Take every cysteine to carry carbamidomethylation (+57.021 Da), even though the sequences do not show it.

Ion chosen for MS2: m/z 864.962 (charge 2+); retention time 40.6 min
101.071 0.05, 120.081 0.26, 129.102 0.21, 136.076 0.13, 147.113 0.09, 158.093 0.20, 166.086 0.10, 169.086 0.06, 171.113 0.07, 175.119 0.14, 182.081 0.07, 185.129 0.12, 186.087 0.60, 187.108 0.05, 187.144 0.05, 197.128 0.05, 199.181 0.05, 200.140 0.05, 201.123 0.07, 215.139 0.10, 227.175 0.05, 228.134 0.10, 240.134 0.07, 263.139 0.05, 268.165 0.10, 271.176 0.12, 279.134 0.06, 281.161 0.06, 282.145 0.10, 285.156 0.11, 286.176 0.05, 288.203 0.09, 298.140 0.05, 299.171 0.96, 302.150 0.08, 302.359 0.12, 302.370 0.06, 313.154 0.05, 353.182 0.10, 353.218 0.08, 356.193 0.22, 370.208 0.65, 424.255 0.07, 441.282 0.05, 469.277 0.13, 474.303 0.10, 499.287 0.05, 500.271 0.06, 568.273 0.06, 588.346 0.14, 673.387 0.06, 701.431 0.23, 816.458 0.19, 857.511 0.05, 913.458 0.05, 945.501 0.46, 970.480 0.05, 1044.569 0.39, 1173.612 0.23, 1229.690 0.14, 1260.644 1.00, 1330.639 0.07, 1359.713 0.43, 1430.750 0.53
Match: NAIAVSEVEDLNSVIR
Confidence: 99%
Molecular formula: C73H125N21O27 | Calculated mass: 1727.9054 Da | Explained intensity: 71% | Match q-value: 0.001 | Observed mass: 1727.909 Da
Fragment ions: [(158.093, "a2"), (171.113, "int. AV"), (175.119, "y1"), (185.129, "int. AI"), (186.087, "b2"), (187.108, "int. VS"), (200.140, "int. LN-CO"), (228.134, "int. LN"), (271.176, "a3"), (281.161, "b3-H2O"), (282.145, "b3-NH3"), (288.203, "y2"), (299.171, "b3"), (353.182, "b4-NH3"), (370.208, "b4"), (441.282, "a5"), (469.277, "b5"), (474.303, "y4"), (588.346, "y5"), (701.431, "y6"), (816.458, "y7"), (913.458, "b9"), (945.501, "y8"), (1044.569, "y9"), (1173.612, "y10"), (1260.644, "y11"), (1359.713, "y12"), (1430.750, "y13")]

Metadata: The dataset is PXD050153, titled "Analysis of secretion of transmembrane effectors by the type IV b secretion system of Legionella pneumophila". Sample species: Legionella pneumophila. Proteins were digested with trypsin. Fragmentation: HCD; instrument: Q Exactive.